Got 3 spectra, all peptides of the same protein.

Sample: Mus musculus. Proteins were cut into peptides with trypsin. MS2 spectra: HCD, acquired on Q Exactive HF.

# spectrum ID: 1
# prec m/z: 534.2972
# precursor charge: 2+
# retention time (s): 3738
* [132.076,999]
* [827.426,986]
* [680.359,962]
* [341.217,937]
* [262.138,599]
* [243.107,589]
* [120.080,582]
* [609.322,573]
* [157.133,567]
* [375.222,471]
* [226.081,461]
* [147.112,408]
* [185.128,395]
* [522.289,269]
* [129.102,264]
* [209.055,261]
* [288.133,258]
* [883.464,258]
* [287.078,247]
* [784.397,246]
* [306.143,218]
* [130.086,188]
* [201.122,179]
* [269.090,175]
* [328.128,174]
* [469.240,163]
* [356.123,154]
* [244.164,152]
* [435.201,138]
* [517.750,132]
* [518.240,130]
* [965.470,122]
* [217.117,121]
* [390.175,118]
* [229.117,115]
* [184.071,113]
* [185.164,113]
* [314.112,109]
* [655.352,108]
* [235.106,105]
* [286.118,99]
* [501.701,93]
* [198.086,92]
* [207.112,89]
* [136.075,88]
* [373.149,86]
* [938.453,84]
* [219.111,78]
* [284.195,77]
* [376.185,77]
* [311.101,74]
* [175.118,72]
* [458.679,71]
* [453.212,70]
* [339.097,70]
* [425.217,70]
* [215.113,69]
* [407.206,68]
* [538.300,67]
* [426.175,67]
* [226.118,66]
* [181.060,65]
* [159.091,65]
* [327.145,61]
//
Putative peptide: ALVEWQPPK (0.99)
Fragment matches: y1-H2O = 129.102, y1-NH3 = 130.086, y1 = 147.112, a2 = 157.133, immonium W = 159.091, b2 = 185.128, y2 = 244.164, b3 = 284.195, y3 = 341.217, y5 = 655.352, y6 = 784.397, y7 = 883.464

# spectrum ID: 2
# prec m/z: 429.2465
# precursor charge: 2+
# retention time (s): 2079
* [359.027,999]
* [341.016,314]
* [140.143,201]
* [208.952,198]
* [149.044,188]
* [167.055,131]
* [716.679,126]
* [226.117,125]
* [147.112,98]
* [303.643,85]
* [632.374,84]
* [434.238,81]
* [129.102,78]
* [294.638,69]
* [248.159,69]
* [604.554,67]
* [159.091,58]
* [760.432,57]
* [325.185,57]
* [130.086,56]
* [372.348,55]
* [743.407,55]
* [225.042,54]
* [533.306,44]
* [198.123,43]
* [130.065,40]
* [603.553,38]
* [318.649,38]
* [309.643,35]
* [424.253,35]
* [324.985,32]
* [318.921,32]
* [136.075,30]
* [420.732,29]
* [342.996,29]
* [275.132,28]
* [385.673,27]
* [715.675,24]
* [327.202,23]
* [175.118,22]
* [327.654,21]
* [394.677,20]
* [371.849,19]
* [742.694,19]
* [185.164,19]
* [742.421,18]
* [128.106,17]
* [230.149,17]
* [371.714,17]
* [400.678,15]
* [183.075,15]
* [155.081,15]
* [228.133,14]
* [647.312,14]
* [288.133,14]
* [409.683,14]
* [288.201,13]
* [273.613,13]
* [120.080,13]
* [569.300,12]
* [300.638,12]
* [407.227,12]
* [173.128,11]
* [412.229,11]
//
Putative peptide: PQVVWTK (0.99)
Fragment matches: y1-H2O = 129.102, y1-NH3 = 130.086, y1 = 147.112, immonium W = 159.091, a2 = 198.123, b2 = 226.117, y2-H2O = 230.149, y2 = 248.159, b3 = 325.185, int QVV = 327.202, y6-H2O++ = 371.714, b4-NH3 = 407.227, prec-NH3++ = 420.732, b4 = 424.253, y3 = 434.238, y4 = 533.306, y5 = 632.374, y6-H2O = 742.421, y6-NH3 = 743.407, y6 = 760.432

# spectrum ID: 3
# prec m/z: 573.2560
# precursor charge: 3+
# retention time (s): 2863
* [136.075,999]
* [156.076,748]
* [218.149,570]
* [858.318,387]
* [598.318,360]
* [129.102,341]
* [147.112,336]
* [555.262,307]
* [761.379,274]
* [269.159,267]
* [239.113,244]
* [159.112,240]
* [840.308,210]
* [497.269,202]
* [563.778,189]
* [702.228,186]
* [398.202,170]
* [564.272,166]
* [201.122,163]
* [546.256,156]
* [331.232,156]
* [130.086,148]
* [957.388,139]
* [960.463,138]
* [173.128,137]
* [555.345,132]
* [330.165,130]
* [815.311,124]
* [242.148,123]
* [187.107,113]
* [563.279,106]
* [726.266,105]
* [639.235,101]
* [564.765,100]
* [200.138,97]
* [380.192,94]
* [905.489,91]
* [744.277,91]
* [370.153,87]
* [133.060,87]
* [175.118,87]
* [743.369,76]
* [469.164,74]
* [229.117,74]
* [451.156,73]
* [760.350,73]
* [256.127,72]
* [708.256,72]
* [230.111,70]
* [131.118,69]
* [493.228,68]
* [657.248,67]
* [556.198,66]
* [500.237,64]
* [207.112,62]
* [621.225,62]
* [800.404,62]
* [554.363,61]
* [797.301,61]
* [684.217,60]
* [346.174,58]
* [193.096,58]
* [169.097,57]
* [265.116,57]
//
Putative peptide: ESHDSTSNVYTVELH (0.99)
Fragment matches: immonium Y = 136.075, y1 = 156.076, int TV-CO = 173.128, int TV = 201.122, int VE = 229.117, int YT = 265.116, y2 = 269.159, int TVE = 330.165, y3-H2O = 380.192, y3 = 398.202, b4-H2O = 451.156, b4 = 469.164, int YTVE = 493.228, y4 = 497.269, b5 = 556.198, y5 = 598.318, b6-H2O = 639.235, b6 = 657.248, b7-H2O = 726.266, y6-H2O = 743.369, b7 = 744.277, y6 = 761.379, b8-H2O = 840.308, b8 = 858.318, b9 = 957.388

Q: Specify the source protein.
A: Myosin-binding protein C, fast-type (Mybpc2, Q5XKE0).

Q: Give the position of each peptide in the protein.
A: ESHDSTSNVYTVELH (104-118), PQVVWTK (865-871), ALVEWQPPK (944-952).

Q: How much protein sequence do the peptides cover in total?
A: Coverage: 31 of 1136 residues, 3%.